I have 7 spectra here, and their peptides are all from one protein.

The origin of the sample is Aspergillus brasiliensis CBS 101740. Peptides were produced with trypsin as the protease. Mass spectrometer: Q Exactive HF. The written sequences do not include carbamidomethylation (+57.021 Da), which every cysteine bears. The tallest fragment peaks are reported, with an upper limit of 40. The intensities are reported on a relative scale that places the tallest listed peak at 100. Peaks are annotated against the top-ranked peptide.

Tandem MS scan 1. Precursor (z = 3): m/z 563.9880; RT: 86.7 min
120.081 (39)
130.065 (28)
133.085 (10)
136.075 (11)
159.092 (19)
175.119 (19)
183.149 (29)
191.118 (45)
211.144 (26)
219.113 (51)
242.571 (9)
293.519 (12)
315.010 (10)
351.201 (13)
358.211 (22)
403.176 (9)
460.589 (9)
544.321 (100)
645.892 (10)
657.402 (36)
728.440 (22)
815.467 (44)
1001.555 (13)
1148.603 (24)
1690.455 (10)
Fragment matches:
175.119  y1+
544.321  y5+
657.402  y6+
728.440  y7+
815.467  y8+
1001.555  y9+
1148.603  y10+
219.113  b2+
191.118  a2+
183.149  int IP-CO
211.144  int IP
358.211  int FIP
120.081  immonium F
159.092  immonium W
Interpretation: AFIPIFWSALGAQLR
How sure: 0.99

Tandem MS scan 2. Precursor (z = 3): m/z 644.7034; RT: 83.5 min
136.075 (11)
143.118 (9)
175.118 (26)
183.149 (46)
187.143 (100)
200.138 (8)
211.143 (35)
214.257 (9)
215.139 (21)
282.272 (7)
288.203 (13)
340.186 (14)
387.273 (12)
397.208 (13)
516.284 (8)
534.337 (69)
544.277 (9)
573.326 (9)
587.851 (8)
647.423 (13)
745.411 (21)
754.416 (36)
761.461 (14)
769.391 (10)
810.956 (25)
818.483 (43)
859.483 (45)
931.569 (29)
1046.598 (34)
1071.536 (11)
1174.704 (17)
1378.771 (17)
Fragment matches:
175.118  y1+
288.203  y2+
387.273  y3+
534.337  y4+
647.423  y5+
761.461  y6+
818.483  y7+
931.569  y8+
1046.598  y9+
1174.704  y10+
587.851  y10++
1378.771  y12+
754.416  y13++
810.956  y14++
859.483  y15++
573.326  y15+++
215.139  b2+
745.411  y13-H2O++
187.143  a2+
183.149  int LP-CO
211.143  int LP
340.186  int PLE
397.208  int PLEG
544.277  int PLEGF
Interpretation: TLPLEGFKDLGNIFVLR
How sure: 0.99

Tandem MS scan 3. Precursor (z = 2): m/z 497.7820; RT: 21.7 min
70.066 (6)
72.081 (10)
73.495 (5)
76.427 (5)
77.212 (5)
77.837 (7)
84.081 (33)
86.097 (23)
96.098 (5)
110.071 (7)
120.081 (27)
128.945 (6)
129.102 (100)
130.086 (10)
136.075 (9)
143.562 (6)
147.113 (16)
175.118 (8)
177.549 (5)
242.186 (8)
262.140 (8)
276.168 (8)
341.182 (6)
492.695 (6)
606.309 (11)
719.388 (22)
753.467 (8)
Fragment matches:
147.113  y1+
262.140  y2+
606.309  y6+
719.388  y7+
276.168  b2+
129.102  y1-H2O+
130.086  y1-NH3+
72.081  immonium V
84.081  immonium K-NH3
86.097  immonium L/I
120.081  immonium F
Interpretation: FKLSASVDK
How sure: 0.98

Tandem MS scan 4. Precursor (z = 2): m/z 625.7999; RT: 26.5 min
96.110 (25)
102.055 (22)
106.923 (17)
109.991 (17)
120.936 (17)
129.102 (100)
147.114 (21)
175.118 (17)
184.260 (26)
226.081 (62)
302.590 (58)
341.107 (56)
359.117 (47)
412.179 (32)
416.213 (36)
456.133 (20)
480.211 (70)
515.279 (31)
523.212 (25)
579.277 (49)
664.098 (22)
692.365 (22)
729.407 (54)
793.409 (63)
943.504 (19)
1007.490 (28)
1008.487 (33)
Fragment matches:
147.114  y1+
480.211  y4+
579.277  y5+
692.365  y6+
793.409  y7+
1007.490  y9+
359.117  b3+
129.102  y1-H2O+
416.213  y4-CH4SO+
515.279  y5-CH4SO+
729.407  y7-CH4SO+
943.504  y9-CH4SO+
226.081  b2-H2O+
341.107  b3-H2O+
102.055  a1+
1008.487  y9+ M+1
Interpretation: ENDVTIVGM(ox)EK
How sure: 0.99

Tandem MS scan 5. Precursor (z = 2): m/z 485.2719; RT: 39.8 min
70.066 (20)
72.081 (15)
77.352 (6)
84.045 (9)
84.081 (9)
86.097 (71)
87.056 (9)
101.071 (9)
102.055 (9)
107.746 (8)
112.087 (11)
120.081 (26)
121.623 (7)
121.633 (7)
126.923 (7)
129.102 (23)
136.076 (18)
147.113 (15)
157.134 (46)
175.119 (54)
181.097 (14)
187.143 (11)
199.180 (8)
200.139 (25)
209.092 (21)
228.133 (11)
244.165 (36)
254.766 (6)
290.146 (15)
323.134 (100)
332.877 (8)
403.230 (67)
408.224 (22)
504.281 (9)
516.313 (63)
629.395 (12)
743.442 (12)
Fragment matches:
175.119  y1+
290.146  y2+
403.230  y3+
516.313  y4+
629.395  y5+
743.442  y6+
209.092  b2-H2O+
323.134  b3-H2O+
102.055  a1+
200.139  int NL-CO
228.133  int NL
70.066  immonium P
84.045  immonium E-H2O
86.097  immonium L/I
87.056  immonium N
112.087  immonium R-NH3
Interpretation: EPNLIIDR
How sure: 0.99

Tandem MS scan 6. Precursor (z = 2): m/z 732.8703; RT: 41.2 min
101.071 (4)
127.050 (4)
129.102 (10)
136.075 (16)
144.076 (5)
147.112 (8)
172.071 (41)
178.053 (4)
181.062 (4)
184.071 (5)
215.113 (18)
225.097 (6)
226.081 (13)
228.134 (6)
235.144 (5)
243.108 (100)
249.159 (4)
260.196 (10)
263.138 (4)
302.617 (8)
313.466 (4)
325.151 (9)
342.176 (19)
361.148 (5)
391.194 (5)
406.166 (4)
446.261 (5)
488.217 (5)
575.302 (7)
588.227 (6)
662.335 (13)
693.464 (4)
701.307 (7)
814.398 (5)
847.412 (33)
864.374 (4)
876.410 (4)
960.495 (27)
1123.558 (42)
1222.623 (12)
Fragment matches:
147.112  y1+
260.196  y2+
446.261  y4+
575.302  y5+
662.335  y6+
847.412  y8+
960.495  y9+
1123.558  y10+
1222.623  y11+
172.071  b2+
243.108  b3+
342.176  b4+
129.102  y1-H2O+
225.097  b3-H2O+
226.081  b3-NH3+
325.151  b4-NH3+
488.217  b5-NH3+
144.076  a2+
215.113  a3+
228.134  int IN
235.144  int VY-CO
263.138  int VY
391.194  int YIN
136.075  immonium Y
Interpretation: NGAVYINASEADIK
How sure: 0.99

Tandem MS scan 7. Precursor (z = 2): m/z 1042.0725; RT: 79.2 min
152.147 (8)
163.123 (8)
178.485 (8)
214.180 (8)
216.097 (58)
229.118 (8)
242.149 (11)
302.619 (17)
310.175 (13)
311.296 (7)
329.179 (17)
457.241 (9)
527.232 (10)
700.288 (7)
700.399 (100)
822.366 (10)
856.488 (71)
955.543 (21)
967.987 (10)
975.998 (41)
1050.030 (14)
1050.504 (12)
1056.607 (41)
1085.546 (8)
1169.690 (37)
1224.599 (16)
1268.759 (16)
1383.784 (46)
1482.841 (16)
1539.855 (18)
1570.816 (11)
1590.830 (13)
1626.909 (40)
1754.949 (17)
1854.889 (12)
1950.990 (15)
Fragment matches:
700.399  y6+
856.488  y8+
955.543  y9+
1056.607  y10+
1169.690  y11+
1268.759  y12+
1383.784  y13+
1482.841  y14+
1539.855  y15+
1626.909  y16+
1754.949  y17+
216.097  b2+
329.179  b3+
457.241  b4+
242.149  int QI
Interpretation: SQIQSGVDVLTVGVPESVRI
How sure: 0.99

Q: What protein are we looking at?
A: Rieske domain-containing protein (ASPBRDRAFT_200894, A0A1L9U4J5).

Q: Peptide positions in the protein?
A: NGAVYINASEADIK (102-115), EPNLIIDR (164-171), TLPLEGFKDLGNIFVLR (238-254), ENDVTIVGMEK (293-303), FKLSASVDK (329-337), AFIPIFWSALGAQLR (462-476), SQIQSGVDVLTVGVPESVRI (537-556).

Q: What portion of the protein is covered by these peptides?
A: 94 of 556 amino acid residues (17%).